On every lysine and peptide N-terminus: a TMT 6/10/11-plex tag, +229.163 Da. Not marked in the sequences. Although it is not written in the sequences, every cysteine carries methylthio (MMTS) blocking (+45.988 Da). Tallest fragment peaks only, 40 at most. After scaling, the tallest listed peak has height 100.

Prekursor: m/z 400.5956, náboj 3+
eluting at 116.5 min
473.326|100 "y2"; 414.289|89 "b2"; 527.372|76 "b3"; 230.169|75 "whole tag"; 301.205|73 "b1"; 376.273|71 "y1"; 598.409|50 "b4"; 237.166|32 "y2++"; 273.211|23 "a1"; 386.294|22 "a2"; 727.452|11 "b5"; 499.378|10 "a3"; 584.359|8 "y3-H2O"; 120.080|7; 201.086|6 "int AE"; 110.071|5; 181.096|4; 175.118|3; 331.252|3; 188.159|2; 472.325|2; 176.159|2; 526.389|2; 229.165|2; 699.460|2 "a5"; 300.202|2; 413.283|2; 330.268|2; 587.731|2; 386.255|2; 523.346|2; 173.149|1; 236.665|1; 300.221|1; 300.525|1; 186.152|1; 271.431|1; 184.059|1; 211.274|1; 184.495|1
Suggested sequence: ALLAEPK
ID confidence: 99%
Next best: -
PTMs: only the fixed ones
Formula: C50[13C]8H100N10[15N]2O14
Explained intensity: 92%
Bond coverage: 6 of 6
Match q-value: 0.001
Precursor neutral mass: 1198.765 Da
Order not fixed by the main ion series: none

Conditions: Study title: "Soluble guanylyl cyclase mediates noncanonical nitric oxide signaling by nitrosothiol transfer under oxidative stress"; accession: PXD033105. The study covers Mus musculus and Rattus norvegicus. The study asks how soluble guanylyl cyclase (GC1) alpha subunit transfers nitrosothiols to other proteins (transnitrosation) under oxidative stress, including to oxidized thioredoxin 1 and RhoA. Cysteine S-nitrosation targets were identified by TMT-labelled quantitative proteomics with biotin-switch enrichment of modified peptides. The enzyme used for digestion was trypsin. Spectrometer: Q Exactive HF.